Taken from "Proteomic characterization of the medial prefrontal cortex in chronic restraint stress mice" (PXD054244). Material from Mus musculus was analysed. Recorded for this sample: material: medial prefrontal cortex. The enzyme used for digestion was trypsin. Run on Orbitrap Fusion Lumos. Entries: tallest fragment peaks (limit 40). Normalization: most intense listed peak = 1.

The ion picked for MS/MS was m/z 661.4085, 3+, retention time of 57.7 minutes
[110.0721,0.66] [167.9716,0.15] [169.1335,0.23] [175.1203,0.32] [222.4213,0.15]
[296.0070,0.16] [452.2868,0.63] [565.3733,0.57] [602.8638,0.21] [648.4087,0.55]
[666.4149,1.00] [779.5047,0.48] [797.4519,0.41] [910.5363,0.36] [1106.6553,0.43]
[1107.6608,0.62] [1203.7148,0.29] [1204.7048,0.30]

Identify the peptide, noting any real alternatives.
[TMTpro]-FLTLPPVLHLQLMR - near certain

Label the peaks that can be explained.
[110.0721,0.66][immonium H] [167.9716,0.15][unassigned] [169.1335,0.23][unassigned] [175.1203,0.32][y1] [222.4213,0.15][unassigned]
[296.0070,0.16][unassigned] [452.2868,0.63][b1] [565.3733,0.57][b2] [602.8638,0.21][unassigned] [648.4087,0.55][b3-H2O]
[666.4149,1.00][b3] [779.5047,0.48][b4] [797.4519,0.41][y6] [910.5363,0.36][y7] [1106.6553,0.43][y9]
[1107.6608,0.62][unassigned] [1203.7148,0.29][y10] [1204.7048,0.30][unassigned]

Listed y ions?
y1, y6, y7, y9 and y10.

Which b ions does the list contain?
b1, b2, b3 and b4.

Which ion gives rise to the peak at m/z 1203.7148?
m/z 1203.7148 is y10: the last 10 residues (PPVLHLQLMR), charge 1+.

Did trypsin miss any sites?
There are none.